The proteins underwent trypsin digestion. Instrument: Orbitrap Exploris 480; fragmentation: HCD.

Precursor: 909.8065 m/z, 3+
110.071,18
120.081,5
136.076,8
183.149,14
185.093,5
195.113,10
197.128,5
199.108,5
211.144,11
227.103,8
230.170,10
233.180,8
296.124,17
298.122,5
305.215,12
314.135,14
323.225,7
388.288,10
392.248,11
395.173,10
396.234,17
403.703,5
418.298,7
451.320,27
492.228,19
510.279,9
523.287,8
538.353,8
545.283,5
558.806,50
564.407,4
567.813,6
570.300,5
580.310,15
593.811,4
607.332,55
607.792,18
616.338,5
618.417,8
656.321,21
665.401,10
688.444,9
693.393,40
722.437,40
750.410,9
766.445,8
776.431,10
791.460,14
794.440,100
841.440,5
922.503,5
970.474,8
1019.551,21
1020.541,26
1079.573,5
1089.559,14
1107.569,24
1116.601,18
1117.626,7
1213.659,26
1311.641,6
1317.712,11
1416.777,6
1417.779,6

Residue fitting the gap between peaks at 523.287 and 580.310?
They sit 57.023 apart, and that matches glycine (G) (residue mass 57.021).

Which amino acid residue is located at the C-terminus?
Lysine, written K.

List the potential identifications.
{"(tmtpro)-SMGLTPESPIVPPPMS(ph)PSSK(tmtpro)": 0.99}

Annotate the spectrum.
183.15 is int. PI-CO, 185.09 is int. SP, 195.11 is int. PP, 197.13 is int. VP, 199.11 is int. TP, 211.14 is int. PI, 227.10 is int. PE, 296.12 is int. PES-H2O, 305.22 is cleaved tag, 314.14 is int. PES, 392.25 is b1, 396.23 is y5-H3PO4^2, 451.32 is y1, 510.28 is y7-H3PO4^2, 523.29 is b2, 538.35 is y2, 558.81 is y8-H3PO4^2, 580.31 is b3, 607.33 is y9-H3PO4^2, 607.79 is y8^2, 656.32 is y9^2, 665.40 is a4, 693.39 is b4, 722.44 is y4, 766.45 is a5, 776.43 is b5-H2O, 791.46 is y5-H3PO4, 794.44 is b5, 922.50 is y6-H3PO4, 1019.55 is y7-H3PO4, 1020.54 is b7, 1079.57 is a8, 1089.56 is b8-H2O, 1107.57 is b8, 1116.60 is y8-H3PO4, 1213.66 is y9-H3PO4, 1311.64 is y9, 1317.71 is b10, 1416.78 is b11, 1417.78 is b11 M+1

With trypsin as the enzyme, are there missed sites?
None.

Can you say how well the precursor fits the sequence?
The calculated value is m/z 909.8047, and the resulting error is +2.0 ppm.